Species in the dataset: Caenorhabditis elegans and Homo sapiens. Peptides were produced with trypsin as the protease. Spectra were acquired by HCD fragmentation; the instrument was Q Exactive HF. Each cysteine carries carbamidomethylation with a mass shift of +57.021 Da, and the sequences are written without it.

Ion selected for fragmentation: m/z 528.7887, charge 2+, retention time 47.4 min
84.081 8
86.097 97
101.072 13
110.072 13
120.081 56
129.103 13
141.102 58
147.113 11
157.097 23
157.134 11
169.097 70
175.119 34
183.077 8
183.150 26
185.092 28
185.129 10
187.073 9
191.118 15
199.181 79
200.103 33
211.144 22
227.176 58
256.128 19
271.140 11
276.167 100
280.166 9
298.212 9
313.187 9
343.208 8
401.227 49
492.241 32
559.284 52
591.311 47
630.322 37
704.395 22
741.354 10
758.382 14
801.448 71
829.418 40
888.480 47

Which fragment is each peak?
175.119 y_1 +R | 492.241 y_4 +TSE | 591.311 y_5 +V | 704.395 y_6 +L | 801.448 y_7 +P | 401.227 y_7^2+ | 888.480 y_8 +S | 169.097 b_2 +AP | 256.128 b_3 +S | 141.102 a_2 | 157.097 internal-PS-CO | 183.150 internal-PL-CO | 185.092 internal-PS | 211.144 internal-PL | 86.097 immonium L/I

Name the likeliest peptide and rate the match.
#1 APSPLVTSER (prob. 0.99)

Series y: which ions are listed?
y1, y4, y5, y6, y7 and y8.